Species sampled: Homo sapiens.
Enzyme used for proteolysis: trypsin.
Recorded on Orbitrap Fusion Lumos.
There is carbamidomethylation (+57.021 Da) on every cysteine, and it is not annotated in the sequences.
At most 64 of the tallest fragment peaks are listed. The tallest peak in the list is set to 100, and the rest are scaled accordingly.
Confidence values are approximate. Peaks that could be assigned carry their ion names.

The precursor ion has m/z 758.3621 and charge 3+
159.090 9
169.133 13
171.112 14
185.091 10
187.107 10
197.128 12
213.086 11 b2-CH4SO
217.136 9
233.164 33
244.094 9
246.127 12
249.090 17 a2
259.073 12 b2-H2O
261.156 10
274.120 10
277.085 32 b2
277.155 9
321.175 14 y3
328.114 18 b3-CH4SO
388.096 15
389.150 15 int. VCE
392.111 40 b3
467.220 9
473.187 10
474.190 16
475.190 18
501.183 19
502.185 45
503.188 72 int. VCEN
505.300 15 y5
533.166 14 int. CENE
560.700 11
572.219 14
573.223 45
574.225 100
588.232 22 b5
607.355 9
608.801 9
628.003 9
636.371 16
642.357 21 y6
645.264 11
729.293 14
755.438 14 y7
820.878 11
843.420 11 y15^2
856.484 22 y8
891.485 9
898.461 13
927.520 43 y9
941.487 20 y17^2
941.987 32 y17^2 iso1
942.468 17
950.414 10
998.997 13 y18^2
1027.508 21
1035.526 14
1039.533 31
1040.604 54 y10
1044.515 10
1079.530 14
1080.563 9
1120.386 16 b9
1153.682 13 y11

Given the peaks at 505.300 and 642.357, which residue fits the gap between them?
Here the gap is 137.057, a match for histidine (H) with its residue mass of 137.059.

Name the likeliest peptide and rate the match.
M[Oxidation]EDPVCENEILATLHAISSK
Confidence: 99%

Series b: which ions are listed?
b2, b3, b5 and b9.

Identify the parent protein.
Glycine dehydrogenase (decarboxylating), mitochondrial (GLDC, P23378), residues 107 to 126.

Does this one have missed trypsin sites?
It has none.